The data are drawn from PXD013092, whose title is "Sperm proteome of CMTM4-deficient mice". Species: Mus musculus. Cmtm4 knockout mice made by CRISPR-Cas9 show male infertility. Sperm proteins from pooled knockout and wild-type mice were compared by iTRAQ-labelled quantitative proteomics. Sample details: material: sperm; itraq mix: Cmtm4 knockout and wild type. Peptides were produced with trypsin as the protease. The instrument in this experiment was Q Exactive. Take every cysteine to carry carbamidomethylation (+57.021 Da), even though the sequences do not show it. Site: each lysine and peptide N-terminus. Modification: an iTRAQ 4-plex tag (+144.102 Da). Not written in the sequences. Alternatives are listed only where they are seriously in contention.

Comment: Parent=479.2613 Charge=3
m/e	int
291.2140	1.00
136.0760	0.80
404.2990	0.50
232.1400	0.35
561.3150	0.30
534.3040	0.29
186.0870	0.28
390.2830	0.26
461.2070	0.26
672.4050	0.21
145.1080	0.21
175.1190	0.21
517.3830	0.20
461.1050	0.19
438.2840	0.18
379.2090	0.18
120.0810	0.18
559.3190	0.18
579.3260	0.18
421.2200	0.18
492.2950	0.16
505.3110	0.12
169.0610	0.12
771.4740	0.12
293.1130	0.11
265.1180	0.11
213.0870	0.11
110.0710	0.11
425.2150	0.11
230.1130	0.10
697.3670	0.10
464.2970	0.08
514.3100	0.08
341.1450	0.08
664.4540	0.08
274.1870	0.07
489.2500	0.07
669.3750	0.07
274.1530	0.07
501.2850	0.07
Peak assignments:
ion	m/z
y(1)	291.2140
imm. Y	136.0760
b(3)	534.3040
y(2)	390.2830
cleaved tag	145.1080
imm. F	120.0810
y(4)-NH3	559.3190
b(2)	421.2200
y(3)	505.3110
b(4)	697.3670
y(1)-NH3	274.1870
a(4)	669.3750
b(1)	274.1530
Putative IDs:
1. EFIYYADVK	0.99
Modifications: only the fixed ones | Elemental formula: C64[13C]6H102N12[15N]2O18 | Cleavages seen: 7 of 8 | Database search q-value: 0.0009 | Measured neutral mass: 1434.762 Da | Residues the ladder does not order: Y5-A6